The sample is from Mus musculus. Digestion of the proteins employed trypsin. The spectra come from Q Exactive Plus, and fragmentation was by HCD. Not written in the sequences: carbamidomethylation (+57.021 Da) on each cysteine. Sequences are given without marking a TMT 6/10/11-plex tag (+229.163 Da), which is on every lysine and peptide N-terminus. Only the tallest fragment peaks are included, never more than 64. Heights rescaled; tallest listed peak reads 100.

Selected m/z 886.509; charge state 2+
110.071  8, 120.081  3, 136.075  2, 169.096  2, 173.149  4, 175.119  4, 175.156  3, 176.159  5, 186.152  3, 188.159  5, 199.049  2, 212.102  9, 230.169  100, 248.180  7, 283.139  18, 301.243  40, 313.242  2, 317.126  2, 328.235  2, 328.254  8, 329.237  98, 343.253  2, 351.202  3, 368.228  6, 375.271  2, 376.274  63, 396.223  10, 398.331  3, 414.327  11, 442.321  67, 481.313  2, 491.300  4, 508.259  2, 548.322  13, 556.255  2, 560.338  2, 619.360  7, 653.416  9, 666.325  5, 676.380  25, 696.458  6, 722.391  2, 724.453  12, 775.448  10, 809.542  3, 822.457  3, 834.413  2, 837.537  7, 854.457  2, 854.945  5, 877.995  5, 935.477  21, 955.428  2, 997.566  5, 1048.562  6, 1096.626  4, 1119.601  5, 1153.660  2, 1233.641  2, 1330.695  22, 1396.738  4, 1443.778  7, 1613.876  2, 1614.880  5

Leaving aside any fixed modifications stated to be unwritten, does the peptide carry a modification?
Modifications to report: none.

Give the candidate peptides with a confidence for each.
VLPNAICVGAGDK
Match probability: 99%

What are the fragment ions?
y1+ (376.274); y2+ (491.300); y3+ (548.322); y4+ (619.360); y5+ (676.380); y6+ (775.448); y7+ (935.477); y8+ (1048.562); y9+ (1119.601); y10+ (1233.641); y11+ (1330.695); y12+ (1443.778); y12++ (722.391); b1+ (329.237); b2+ (442.321); b4+ (653.416); b5+ (724.453); b6+ (837.537); b7+ (997.566); b8+ (1096.626); b9+ (1153.660); b12+ (1396.738); a1+ (301.243); a2+ (414.327); a5+ (696.458); a6+ (809.542); prec-NH3++ (877.995); int PN (212.102); int PNA (283.139); int CVG (317.126); int LPNA (396.223); int PNAIC (556.255); intact tag (230.169)

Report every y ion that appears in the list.
y1, y2, y3, y4, y5, y6, y7, y8, y9, y10, y11 and y12.

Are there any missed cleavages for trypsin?
No missed sites.

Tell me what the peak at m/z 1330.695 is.
The annotation at m/z 1330.695 is y11+, which stands for the last 11 residues (PNAICVGAGDK), charge 1+.